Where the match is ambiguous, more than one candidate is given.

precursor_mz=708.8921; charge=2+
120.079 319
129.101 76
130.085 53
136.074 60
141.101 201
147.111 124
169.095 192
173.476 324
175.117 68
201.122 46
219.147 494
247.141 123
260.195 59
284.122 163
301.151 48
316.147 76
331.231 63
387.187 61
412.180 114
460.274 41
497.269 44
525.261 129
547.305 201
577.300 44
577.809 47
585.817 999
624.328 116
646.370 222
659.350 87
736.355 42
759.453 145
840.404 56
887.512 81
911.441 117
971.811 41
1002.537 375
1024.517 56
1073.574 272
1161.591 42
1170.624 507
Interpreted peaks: y(1) +K 147.11 | y(2) +I 260.20 | y(3) +A 331.23 | y(4) +E 460.27 | y(5) +S 547.31 | y(6) +V 646.37 | y(7) +L 759.45 | y(8) +Q 887.51 | y(9) +D 1002.54 | y(10) +A 1073.57 | y(11) +P 1170.62 | y(11) 2+ 585.82 | y(12) 2+ +F 659.35 | b(2) +VF 247.14 | y(1)-H2O 129.10 | y(1)-NH3 130.09 | y(11)-NH3 2+ 577.30 | a(2) 219.15 | internal PA-CO 141.10 | internal PA 169.10 | internal PAD 284.12 | internal VSE 316.15 | internal PADQ 412.18 | internal PADQL 525.26 | internal PADQLV 624.33 | Imm-F 120.08
Matches:
1. VFPADQLVSEAIK	very high, 99%
Theoretical neutral mass: 1415.7660 Da
Precursor mass error: +2.6 ppm
Explained intensity: 83%
Cleavages seen: 12 of 12
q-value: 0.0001
Measured neutral mass: 1415.770 Da
Residues the ladder does not order: none

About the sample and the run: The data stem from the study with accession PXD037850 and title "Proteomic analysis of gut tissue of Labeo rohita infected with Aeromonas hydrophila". Origin (species): Labeo rohita. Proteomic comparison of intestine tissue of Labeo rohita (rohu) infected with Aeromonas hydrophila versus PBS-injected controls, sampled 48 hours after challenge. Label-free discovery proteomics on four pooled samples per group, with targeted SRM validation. Conditions of this sample: material: intestine tissue; treatment: vehicle (PBS injection); time: 48 hours post infection. The proteins underwent trypsin digestion. Measured on Orbitrap Fusion (HCD).